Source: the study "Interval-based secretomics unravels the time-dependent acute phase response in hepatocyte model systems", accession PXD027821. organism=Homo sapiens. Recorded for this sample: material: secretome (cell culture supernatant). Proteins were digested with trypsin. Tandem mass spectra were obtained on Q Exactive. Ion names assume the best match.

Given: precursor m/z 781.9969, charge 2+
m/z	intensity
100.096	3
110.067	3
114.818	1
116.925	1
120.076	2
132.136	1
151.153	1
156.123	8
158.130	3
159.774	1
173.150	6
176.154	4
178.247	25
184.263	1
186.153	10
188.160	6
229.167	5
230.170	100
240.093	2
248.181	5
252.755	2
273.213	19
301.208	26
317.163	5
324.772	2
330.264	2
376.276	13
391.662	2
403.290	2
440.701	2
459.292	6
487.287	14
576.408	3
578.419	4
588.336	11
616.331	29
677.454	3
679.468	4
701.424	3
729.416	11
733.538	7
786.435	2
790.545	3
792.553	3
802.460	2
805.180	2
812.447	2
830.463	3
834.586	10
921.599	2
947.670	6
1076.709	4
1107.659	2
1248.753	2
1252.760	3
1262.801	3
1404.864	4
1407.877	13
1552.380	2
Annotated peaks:
376.28 → y1
733.54 → y2
834.59 → y3
947.67 → y4
1076.71 → y5
1262.80 → y6
301.21 → b1
487.29 → b2
616.33 → b3
729.42 → b4
830.46 → b5
812.45 → b5-H2O
273.21 → a1
459.29 → a2
588.34 → a3
701.42 → a4
230.17 → whole tag
Ranking: {"[TMT6plex]-AWEITK[TMT6plex]K[TMT6plex]": "99%"}
Formula: C65[13C]12H126N13[15N]3O17 | Theoretical neutral mass: 1561.9800 Da | Precursor mass error: -0.5 ppm | Backbone bonds with an ion: 6 of 6 | Order not fixed by the main ion series: none